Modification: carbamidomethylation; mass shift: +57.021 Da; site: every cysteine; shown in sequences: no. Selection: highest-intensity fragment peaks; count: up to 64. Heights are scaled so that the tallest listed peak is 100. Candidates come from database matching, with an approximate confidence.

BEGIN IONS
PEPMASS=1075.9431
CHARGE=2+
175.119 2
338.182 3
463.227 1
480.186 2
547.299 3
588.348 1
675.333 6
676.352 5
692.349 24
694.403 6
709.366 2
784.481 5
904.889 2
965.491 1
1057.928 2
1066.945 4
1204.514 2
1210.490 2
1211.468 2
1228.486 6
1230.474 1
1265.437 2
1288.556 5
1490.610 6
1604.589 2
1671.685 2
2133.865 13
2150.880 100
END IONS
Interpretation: [Formyl]-GEQHGSSSGSSSSYGQHGSGSR
P(correct): 0.30
Other candidates: none
Peaks accounted for:
175.119,y1
463.227,y5
480.186,b4
904.889,y19 2+
1066.945,precursor-H2O 2+
1671.685,y18
2150.880,precursor

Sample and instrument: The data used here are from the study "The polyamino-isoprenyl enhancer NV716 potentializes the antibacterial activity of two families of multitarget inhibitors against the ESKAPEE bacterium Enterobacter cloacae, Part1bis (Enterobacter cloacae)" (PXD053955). The sample material stems from Enterobacter cloacae. Recorded for this sample: strain: ATCC 23355; material: cell lysate; extract: streptavidin enrichment of click-labelled proteins. The digestion used trypsin. These spectra were measured on Q Exactive Plus. The peak lists were processed by MaxQuant, which moves fragments of known charge to their 1+ m/z.